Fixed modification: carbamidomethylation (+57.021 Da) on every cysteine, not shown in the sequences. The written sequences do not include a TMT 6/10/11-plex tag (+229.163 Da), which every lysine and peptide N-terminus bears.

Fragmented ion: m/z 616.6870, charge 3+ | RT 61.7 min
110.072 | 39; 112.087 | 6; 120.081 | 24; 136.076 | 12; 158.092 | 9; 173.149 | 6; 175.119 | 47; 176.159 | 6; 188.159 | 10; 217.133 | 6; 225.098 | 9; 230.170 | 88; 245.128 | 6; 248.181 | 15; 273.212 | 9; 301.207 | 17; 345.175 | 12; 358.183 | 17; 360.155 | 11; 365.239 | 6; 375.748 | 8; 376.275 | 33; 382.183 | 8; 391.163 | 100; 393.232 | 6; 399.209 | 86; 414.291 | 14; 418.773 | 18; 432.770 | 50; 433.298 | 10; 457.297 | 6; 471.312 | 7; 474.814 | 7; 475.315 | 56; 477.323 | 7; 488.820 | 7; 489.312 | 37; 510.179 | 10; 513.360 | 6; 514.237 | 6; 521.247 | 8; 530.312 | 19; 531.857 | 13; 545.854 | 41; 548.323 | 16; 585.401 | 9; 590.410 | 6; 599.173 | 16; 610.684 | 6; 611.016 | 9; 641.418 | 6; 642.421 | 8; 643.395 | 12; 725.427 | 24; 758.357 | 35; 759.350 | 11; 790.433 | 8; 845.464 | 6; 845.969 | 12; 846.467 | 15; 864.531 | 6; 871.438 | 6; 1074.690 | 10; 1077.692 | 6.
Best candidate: YKNILPFDHSR [very strong, 99%]
Calculated mass: 1847.0459 Da | Error: -3.7 ppm | Observed mass: 1847.039 Da | Residues the ladder does not order: P6-F7, H9-S10
Interpreted peaks: cleaved tag at 230.170; y(3) at 399.209; b(3)^2+ at 432.770; y(1) at 175.119; b(5)^2+ at 545.854; immonium H at 110.072; b(4)^2+ at 489.312; y(6) at 758.357; b(8)^2+ at 725.427; immonium F at 120.081; immonium Y at 136.076; int. PFD at 360.155; p-NH3^3+ at 611.016; int. HS at 225.098; y(1)-NH3 at 158.092; b(2)^2+ at 375.748; y(3)-NH3 at 382.183; int. PF-CO at 217.133; int. PF at 245.128; b(3) at 864.531; y(7) at 871.438; p-H2O^3+ at 610.684; immonium R-NH3 at 112.087; b(1) at 393.232; y(4) at 514.237; a(1) at 365.239

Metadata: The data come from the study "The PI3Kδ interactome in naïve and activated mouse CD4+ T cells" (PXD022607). Material from Mus musculus was analysed. Recorded for this sample: material: CD4+ T cell blasts; extract: streptavidin affinity purification; mixed: p110δ-AviTag vs control pull-down, unstimulated vs TCR-stimulated. For digestion, trypsin was used. Acquired on Q Exactive Plus with HCD.